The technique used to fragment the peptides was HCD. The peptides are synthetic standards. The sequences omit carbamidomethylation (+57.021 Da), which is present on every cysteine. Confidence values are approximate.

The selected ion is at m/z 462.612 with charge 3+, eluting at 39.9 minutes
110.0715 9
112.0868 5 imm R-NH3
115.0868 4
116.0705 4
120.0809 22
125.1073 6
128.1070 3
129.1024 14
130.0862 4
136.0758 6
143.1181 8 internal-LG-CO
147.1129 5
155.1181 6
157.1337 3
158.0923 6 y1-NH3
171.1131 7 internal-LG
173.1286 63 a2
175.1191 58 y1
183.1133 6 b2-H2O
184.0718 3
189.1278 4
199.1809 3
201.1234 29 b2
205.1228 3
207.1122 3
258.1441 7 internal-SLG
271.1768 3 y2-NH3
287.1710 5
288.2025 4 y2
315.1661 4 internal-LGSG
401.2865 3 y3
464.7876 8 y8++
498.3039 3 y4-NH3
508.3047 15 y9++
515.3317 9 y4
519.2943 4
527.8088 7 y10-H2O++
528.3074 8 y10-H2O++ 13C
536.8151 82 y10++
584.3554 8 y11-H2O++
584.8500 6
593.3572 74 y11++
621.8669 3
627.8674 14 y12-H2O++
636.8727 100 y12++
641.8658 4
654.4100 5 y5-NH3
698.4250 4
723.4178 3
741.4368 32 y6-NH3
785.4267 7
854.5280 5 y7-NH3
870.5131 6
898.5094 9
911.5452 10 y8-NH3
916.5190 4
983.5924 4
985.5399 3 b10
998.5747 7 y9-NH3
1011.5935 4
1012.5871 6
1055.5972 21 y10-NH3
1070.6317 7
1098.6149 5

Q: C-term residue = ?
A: R, arginine.

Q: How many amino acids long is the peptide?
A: Residue count: 13.

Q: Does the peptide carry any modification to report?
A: No, there is none to report.

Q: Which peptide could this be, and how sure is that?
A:
1) LSLGSGISRNLLR (0.99)

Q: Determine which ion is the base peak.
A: The peak at m/z 636.8727 belongs to y12++, i.e. the last 12 residues (SLGSGISRNLLR), charge 2+.

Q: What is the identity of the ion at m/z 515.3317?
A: It is y4 at m/z 515.3317: the last 4 residues (NLLR), charge 1+.